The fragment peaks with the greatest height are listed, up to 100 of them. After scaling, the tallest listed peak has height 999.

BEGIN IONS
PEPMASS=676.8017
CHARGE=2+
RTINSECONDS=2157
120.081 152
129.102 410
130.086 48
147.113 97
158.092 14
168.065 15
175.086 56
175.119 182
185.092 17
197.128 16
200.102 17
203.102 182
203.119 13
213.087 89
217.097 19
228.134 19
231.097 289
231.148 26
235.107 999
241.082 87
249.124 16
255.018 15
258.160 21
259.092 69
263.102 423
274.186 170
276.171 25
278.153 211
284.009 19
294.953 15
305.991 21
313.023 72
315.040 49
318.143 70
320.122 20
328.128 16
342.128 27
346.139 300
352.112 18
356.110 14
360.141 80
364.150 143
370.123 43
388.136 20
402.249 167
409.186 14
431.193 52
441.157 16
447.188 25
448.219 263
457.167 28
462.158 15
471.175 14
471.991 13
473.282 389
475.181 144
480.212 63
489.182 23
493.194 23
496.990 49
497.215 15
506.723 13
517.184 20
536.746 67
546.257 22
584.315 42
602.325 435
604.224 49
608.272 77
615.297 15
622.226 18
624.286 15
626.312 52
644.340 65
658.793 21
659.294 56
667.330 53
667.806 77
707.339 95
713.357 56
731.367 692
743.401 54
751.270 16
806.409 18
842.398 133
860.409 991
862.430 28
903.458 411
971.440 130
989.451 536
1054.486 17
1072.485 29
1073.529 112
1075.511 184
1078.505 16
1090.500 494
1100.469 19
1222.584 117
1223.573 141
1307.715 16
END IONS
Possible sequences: {"DFTEEEEAQVR": "99%"}
Molecular formula: C56H85N15O24 | Calculated monoisotopic mass: 1351.5892 Da | Mass error: -0.3 ppm | Backbone bonds with an ion: 9 of 10 | Protein match: S-phase kinase-associated protein 1 (SKP1, P63208) | Protein positions: 144-154
Peaks accounted for:
y1: 175.12
y2: 274.19
y3: 402.25
y4: 473.28
y5: 602.33
y6: 731.37
y7: 860.41
y8: 989.45
y9: 1090.50
b2: 263.10
b3: 364.15
b4: 493.19
b6: 751.27
y1-NH3: 158.09
y5-H2O: 584.32
y6-H2O: 713.36
y7-H2O: 842.40
y8-H2O: 971.44
y9-H2O: 1072.49
y9-H2O++: 536.75
b3-H2O: 346.14
b4-H2O: 475.18
b5-H2O: 604.22
a2: 235.11
AQ internal: 200.10
TE-CO internal: 203.10
TE-H2O internal: 213.09
QV internal: 228.13
TE internal: 231.10
EE-H2O internal: 241.08
FT internal: 249.12
EE internal: 259.09
TEE-H2O internal: 342.13
TEE internal: 360.14
EEE-H2O internal: 370.12
EEE internal: 388.14
TEEE internal: 489.18
imm F: 120.08

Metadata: This one is from Homo sapiens. Acquired with HCD fragmentation.